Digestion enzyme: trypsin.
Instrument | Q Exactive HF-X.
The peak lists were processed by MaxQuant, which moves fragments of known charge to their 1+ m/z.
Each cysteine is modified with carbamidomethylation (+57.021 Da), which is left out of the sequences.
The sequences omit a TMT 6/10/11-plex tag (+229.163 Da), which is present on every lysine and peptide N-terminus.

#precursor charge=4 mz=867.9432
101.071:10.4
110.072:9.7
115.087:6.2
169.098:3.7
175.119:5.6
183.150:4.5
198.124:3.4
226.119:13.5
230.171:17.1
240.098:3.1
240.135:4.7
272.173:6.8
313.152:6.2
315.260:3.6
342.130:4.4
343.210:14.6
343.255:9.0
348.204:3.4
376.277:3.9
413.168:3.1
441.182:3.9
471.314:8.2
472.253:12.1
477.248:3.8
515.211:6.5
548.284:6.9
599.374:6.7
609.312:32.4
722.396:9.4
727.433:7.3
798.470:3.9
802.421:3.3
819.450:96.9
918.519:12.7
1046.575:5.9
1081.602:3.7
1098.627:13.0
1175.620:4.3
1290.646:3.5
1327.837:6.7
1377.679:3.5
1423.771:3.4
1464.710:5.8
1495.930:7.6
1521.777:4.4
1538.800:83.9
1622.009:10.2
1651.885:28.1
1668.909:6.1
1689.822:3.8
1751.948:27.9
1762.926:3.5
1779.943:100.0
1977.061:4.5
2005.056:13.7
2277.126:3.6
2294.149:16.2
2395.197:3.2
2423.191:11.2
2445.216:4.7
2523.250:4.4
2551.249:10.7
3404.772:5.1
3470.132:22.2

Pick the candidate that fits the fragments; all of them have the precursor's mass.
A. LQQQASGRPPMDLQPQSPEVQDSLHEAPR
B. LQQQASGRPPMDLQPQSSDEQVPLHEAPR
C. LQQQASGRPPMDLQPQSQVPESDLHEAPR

Select B (LQQQASGRPPMDLQPQSSDEQVPLHEAPR). b and y ions matched: 20 for A, 28 for B and 20 for C.

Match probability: 99%
Peak assignments:
mz,ion
101.071,imm(Q)
110.072,imm(H)
169.098,int(AP)
175.119,y(1)
198.124,int(QP-CO)
226.119,int(QP)
230.171,intact tag
272.173,y(2)
313.152,int(PQS)
315.260,a(1)
343.210,y(3)
343.255,b(1)
348.204,int(PLH)
441.182,int(PPMD)
471.314,b(2)
472.253,y(4)
477.248,int(PLHE)
515.211,int(PQSSD)
548.284,int(PLHEA)
599.374,b(3)
609.312,y(5)
722.396,y(6)
727.433,b(4)
798.470,b(5)
802.421,y(7)-NH3
819.450,y(7)
918.519,y(8)
1046.575,y(9)
1081.602,b(8)-NH3
1098.627,b(8)
1175.620,y(10)
1290.646,y(11)
1377.679,y(12)
1423.771,b(11)
1464.710,y(13)
1521.777,b(12)-NH3
1538.800,b(12)
1651.885,b(13)
1689.822,y(15)
1751.948,a(14)
1762.926,b(14)-NH3
1779.943,b(14)
1977.061,a(16)
2005.056,b(16)
2277.126,b(19)-NH3
2294.149,b(19)
2395.197,a(20)
2423.191,b(20)
2523.250,a(21)
2551.249,b(21)